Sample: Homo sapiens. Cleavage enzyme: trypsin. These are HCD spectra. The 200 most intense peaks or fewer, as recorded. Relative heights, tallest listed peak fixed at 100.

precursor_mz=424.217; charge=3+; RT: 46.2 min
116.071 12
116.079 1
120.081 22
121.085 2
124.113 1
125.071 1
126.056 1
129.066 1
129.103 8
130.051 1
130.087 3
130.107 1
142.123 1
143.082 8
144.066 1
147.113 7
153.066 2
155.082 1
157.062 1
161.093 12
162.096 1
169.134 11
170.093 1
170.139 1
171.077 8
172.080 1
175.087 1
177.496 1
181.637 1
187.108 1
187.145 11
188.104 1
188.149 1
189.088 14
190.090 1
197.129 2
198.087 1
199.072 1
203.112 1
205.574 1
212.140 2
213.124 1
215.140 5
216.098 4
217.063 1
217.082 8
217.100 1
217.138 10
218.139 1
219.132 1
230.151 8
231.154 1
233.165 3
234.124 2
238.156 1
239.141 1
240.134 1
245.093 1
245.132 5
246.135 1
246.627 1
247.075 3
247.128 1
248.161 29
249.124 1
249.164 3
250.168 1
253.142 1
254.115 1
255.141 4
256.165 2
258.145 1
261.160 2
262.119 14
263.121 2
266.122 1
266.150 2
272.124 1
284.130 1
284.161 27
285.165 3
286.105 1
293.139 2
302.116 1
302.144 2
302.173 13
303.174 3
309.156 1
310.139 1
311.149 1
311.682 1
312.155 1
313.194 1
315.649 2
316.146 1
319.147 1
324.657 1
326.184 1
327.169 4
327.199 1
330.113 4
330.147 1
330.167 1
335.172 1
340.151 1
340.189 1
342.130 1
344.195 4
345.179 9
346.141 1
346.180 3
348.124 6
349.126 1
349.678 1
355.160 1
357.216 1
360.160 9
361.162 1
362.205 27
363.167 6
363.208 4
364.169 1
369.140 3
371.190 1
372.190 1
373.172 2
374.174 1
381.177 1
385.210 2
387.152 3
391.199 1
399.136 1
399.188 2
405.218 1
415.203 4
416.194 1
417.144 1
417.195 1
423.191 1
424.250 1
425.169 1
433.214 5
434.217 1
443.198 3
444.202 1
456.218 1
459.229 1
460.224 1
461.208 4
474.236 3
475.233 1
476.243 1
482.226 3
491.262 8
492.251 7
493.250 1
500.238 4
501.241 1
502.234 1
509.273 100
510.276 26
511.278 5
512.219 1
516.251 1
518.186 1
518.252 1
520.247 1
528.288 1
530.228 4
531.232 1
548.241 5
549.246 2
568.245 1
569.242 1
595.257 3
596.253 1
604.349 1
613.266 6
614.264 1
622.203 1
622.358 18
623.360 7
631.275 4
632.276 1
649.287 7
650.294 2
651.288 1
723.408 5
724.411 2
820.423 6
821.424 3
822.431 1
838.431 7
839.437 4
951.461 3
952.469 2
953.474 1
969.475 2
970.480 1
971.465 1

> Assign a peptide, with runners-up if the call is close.
STLMDTLFNTK
Probability: 0.99

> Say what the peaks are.
y2-NH3++ = 116.071, Imm-F = 120.081, Imm-F iso1 = 121.085, y1-H2O = 129.103, y1-NH3 = 130.087, y1-H2O iso1 = 130.107, y1 = 147.113, a2 = 161.093, a2 iso1 = 162.096, b2-H2O = 171.077, b2-H2O iso1 = 172.080, int. TL-CO = 187.145, int. NT-CO = 188.104, int. TL-CO iso1 = 188.149, b2 = 189.088, b2 iso1 = 190.090, int. TL-H2O = 197.129, int. NT-H2O = 198.087, int. DT-H2O = 199.072, int. TL = 215.140, int. NT = 216.098, int. DT = 217.082, int. NT iso1 = 217.100, int. LM-CO = 217.138, int. LM-CO iso1 = 218.139, y2-H2O = 230.151, y2-H2O iso1 = 231.154, int. LF-CO = 233.165, int. FN-CO = 234.124, int. LM = 245.132, int. LM iso1 = 246.135, y4-NH3++ = 246.627, int. MD = 247.075, y4-NH3++ iso1 = 247.128, y2 = 248.161, y2 iso1 = 249.164, y2 iso2 = 250.168, y4++ = 255.141, int. LF = 261.160, int. FN = 262.119, int. FN iso1 = 263.121, b3-H2O = 284.161, b3-H2O iso1 = 285.165, b3 = 302.173, b3 iso1 = 303.174, y5++ = 311.682, int. DTL-H2O = 312.155, int. MDT-H2O = 330.113, int. DTL = 330.167, y3-H2O = 344.195, y3-NH3 = 345.179, int. TLM = 346.180, int. MDT = 348.124, int. MDT iso1 = 349.126, int. LMD = 360.160, int. LMD iso1 = 361.162, y3 = 362.205, int. FNT = 363.167, y3 iso1 = 363.208, int. FNT iso1 = 364.169, a4 = 405.218, b4-H2O = 415.203, b4 = 433.214, b4 iso1 = 434.217, int. TLMD = 461.208, y4-H2O = 491.262, y4-NH3 = 492.251, y4-NH3 iso1 = 493.250, y4 = 509.273, y4 iso1 = 510.276, y4 iso2 = 511.278, a5 = 520.247, b5-H2O = 530.228, b5-H2O iso1 = 531.232, b5 = 548.241, b5 iso1 = 549.246, y5-H2O = 604.349, y5 = 622.358, y5 iso1 = 623.360, b6-H2O = 631.275, b6-H2O iso1 = 632.276, b6 = 649.287, b6 iso1 = 650.294, y6 = 723.408, y6 iso1 = 724.411, y7-H2O = 820.423, y7-H2O iso1 = 821.424, y7-H2O iso2 = 822.431, y7 = 838.431, y7 iso1 = 839.437, y8-H2O = 951.461, y8-H2O iso1 = 952.469, y8-H2O iso2 = 953.474, y8 = 969.475, y8 iso1 = 970.480

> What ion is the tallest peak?
m/z 509.273 is assigned as y4, that is, the last 4 residues (FNTK), charge 1+.

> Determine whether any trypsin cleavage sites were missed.
No.

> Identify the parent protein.
Septin-6 (SEPTIN6, Q14141), residues 56 to 66; the same sequence is also encoded elsewhere (other genes: 1).

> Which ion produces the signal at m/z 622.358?
What appears at m/z 622.358 is y5, namely the last 5 residues (LFNTK), charge 1+.